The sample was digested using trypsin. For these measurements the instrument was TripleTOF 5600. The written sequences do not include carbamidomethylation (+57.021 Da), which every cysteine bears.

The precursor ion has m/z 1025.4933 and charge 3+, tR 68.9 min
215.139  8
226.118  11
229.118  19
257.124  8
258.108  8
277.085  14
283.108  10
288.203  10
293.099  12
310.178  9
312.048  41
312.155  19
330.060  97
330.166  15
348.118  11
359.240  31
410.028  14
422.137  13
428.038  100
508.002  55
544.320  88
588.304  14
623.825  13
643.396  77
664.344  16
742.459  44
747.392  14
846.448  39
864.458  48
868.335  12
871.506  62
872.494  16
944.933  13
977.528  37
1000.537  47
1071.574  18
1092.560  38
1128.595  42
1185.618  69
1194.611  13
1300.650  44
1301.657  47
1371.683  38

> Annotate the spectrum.
288.203 y2; 359.240 y3; 544.320 y5; 643.396 y6; 742.459 y7; 871.506 y8; 1000.537 y9; 1071.574 y10; 1128.595 y11; 1185.618 y12; 1300.650 y13; 1371.683 y14; 664.344 b7; 864.458 b9; 977.528 b10; 1092.560 b11; 747.392 b8-H2O; 846.448 b9-H2O; 588.304 b12-H2O++; 623.825 b13-H2O++; 215.139 internal LT; 229.118 internal ID; 257.124 internal GQA; 258.108 internal GAE; 277.085 internal EM[Oxidation]; 312.155 internal IDT-H2O; 330.166 internal IDT; 1301.657 y13 M+1

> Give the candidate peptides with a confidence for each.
{"AGIDHGLTVIDTAEM[Oxidation]YADGGAEEVVGQAIR": "99%"}

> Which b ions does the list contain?
b7, b9, b10 and b11.

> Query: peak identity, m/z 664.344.
m/z 664.344: b7, the first 7 residues (AGIDHGL), charge 1+.